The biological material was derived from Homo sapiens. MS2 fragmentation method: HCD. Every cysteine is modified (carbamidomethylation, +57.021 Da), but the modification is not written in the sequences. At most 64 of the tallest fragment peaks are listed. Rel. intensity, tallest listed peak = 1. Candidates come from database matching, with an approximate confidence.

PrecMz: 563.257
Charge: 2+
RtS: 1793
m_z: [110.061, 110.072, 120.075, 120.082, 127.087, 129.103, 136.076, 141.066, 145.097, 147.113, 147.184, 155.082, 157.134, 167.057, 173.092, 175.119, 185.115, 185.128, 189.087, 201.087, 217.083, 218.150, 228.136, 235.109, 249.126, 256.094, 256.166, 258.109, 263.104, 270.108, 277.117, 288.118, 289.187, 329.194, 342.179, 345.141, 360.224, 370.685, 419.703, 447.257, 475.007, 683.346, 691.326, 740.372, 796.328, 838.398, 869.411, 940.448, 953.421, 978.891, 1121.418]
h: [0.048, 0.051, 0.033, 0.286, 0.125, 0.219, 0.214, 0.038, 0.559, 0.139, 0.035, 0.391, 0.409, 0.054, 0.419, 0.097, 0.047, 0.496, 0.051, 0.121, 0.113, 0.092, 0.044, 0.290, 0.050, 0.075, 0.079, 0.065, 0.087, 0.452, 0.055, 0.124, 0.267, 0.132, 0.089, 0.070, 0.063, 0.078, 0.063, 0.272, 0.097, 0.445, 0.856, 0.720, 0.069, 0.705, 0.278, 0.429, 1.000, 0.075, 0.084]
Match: ATDFQ[+0.9840]DSAAAK, 99%
Molecular formula: C47H72N12O20 | Calculated mass: 1124.4986 Da | Explained intensity: 59% | From protein: Alpha-1-antichymotrypsin (SERPINA3, P01011) | Residues: 167-177 | Organism: Homo sapiens | Measured neutral mass: 1124.499 Da | Order not shown by the fragments: A1-T2, Q5-D6
Peak identities:
ion	m/z
imm F	120.082
y1-H2O	129.103
a2	145.097
y1	147.113
b2-H2O	155.082
b2	173.092
internal TD-CO	189.087
internal TD	217.083
y2	218.150
internal DF-CO	235.109
internal DF	263.104
b3-H2O	270.108
internal FQ[+0.9840]	277.117
b3	288.118
y3	289.187
internal DSAA	345.141
y4	360.224
y8 2+	419.703
y5	447.257
y7	691.326
y8	838.398
y9	953.421